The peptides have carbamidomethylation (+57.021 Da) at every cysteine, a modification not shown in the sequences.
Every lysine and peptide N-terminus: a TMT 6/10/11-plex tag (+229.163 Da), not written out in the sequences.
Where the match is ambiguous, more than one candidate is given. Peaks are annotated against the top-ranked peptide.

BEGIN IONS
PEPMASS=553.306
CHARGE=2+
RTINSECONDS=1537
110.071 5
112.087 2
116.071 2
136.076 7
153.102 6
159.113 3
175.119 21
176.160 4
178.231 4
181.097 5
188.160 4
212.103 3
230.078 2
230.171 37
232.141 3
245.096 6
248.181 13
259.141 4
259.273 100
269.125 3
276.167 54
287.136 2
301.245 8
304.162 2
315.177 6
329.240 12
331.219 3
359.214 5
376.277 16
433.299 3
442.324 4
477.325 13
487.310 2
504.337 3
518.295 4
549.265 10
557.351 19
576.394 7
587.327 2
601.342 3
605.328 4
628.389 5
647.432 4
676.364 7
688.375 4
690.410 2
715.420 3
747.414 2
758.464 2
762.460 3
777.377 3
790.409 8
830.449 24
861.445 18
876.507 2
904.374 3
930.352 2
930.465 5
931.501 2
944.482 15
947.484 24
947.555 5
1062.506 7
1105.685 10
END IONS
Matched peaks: 175.119 is y1 +R, 276.167 is y2 +T, 549.265 is y5 +ASN(deam), 777.377 is y7 +IN(deam), 329.240 is b1 +V, 442.324 is b2 +I, 557.351 is b3 +N(deam), 628.389 is b4 +A, 715.420 is b5 +S, 830.449 is b6 +N(deam), 931.501 is b7 +T, 259.141 is y2-NH3, 301.245 is a1, 112.087 is imm(R-NH3), 230.171 is whole tag
Best candidate: VIN(deam)ASN(deam)TR [99%]
Modifications: deamidation on N3 and deamidation on N6
Calculated mass: 1104.5978 Da
Matched intensity: 36%
Bonds covered: 7 of 7
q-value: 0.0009
Stretches of unproven order: none

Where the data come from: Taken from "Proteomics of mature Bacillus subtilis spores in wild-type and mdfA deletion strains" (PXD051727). The sample derives from Bacillus subtilis PY79. Sample details: strain: PY79; material: mature spores; extract: high pH reversed-phase peptide fraction; fraction: 1. enzyme=trypsin. Tandem mass spectra were obtained on Orbitrap Fusion.